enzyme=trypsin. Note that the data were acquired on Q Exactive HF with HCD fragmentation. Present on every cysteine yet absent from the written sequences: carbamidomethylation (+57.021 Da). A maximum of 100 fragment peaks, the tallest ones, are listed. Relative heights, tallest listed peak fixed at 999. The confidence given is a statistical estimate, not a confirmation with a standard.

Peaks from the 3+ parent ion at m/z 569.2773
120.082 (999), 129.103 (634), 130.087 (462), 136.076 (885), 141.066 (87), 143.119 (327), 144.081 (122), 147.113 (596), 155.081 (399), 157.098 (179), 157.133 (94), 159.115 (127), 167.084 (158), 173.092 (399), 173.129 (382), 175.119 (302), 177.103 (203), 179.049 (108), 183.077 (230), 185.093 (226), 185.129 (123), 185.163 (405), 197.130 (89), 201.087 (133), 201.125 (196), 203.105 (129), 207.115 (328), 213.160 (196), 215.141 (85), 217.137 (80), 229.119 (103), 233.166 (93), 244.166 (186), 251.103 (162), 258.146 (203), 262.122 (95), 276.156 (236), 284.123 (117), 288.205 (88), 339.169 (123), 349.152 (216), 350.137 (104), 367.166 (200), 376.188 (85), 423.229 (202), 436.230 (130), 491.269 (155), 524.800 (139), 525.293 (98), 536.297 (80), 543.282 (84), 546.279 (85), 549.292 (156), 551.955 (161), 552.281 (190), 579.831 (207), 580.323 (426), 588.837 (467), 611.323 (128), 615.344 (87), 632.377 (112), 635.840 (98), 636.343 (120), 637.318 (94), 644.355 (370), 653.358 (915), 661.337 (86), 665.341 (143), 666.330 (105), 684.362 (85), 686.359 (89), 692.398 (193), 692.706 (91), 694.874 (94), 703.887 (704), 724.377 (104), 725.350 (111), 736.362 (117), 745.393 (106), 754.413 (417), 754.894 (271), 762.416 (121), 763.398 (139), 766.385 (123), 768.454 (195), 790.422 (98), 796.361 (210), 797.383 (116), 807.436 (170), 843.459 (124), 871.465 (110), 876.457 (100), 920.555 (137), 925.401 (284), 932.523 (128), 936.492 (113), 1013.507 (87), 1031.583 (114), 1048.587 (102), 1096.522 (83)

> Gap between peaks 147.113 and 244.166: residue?
Observed difference: 97.053. Matching residue: proline (P). Residue mass: 97.053.

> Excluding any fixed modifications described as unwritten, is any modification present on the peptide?
No reportable modification.

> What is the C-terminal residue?
Lysine, written K.

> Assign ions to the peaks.
120.082: imm. F
136.076: imm. Y
129.103: y1-18
147.113: y1
130.087: y1-17
207.115: a2
244.166: y2
766.385: y7
736.362: y13^2
936.492: y9
350.137: b3
1096.522: y10

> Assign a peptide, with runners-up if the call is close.
AYDLFCGLEQHGAPK
Certainty: secure

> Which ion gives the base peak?
The annotation at m/z 120.082 is imm. F, which stands for the immonium ion of phenylalanine.

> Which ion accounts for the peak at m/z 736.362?
Identity of m/z 736.362: y13^2 - the last 13 residues (DLFCGLEQHGAPK), charge 2+.

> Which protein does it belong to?
Sodium/glucose cotransporter 1 (SLC5A1, P13866), residues 605 to 619.